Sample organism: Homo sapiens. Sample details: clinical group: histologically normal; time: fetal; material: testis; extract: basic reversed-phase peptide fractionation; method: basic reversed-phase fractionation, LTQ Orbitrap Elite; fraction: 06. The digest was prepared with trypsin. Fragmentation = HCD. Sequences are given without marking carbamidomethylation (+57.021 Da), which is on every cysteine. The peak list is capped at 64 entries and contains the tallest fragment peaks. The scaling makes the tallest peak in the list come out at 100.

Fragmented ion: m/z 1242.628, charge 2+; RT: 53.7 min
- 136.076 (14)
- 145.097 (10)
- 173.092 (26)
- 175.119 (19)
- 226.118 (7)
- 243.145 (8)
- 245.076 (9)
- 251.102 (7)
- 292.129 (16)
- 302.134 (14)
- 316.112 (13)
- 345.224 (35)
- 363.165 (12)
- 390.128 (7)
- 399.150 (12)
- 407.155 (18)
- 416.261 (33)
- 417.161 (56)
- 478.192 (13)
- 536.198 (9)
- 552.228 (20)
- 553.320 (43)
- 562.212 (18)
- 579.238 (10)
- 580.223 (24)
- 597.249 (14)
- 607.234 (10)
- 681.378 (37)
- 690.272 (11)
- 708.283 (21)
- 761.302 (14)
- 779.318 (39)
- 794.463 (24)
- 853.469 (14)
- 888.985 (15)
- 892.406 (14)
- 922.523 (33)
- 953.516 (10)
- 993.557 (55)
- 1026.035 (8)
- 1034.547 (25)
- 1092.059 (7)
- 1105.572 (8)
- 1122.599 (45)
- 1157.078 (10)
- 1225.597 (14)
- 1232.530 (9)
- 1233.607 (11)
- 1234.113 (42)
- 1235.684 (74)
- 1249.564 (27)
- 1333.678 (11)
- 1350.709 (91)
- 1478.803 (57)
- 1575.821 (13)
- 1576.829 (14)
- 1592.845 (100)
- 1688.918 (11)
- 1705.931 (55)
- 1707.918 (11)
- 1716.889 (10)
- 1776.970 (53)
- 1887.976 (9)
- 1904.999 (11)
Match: TAEDYQALNKDIEAQLQHAGLR 0.99
Bonds covered: 19 of 21 | Protein match: GDH/6PGL endoplasmic bifunctional protein (H6PD, O95479) | Residues: 113-134 | Protein's organism: Homo sapiens | Precursor neutral mass: 2483.241 Da | Order not shown by the fragments: T1-A2, G20-L21
Peak identities:
136.076,Imm-Y
145.097,a(2)
173.092,b(2)
175.119,y(1)
243.145,int. NK
245.076,int. ED
292.129,int. YQ
302.134,b(3)
316.112,int. AED
345.224,y(3)
363.165,int. YQA
399.150,b(4)-H2O
407.155,int. DYQ
416.261,y(4)
417.161,b(4)
478.192,int. DYQA
536.198,int. EDYQ
552.228,a(5)
553.320,y(5)
562.212,b(5)-H2O
580.223,b(5)
681.378,y(6)
690.272,b(6)-H2O
708.283,b(6)
761.302,b(7)-H2O
779.318,b(7)
794.463,y(7)
853.469,y(15)²⁺
888.985,y(16)²⁺
892.406,b(8)
922.523,y(8)
993.557,y(9)
1026.035,y(18)-NH3²⁺
1034.547,y(18)²⁺
1092.059,y(19)²⁺
1105.572,y(10)-NH3
1122.599,y(10)
1232.530,b(11)-NH3
1234.113,prec-NH3²⁺
1235.684,y(11)
1249.564,b(11)
1333.678,y(12)-NH3
1350.709,y(12)
1478.803,y(13)
1575.821,y(14)-NH3
1576.829,y(14)-NH3 iso1
1592.845,y(14)
1688.918,y(15)-NH3
1705.931,y(15)
1776.970,y(16)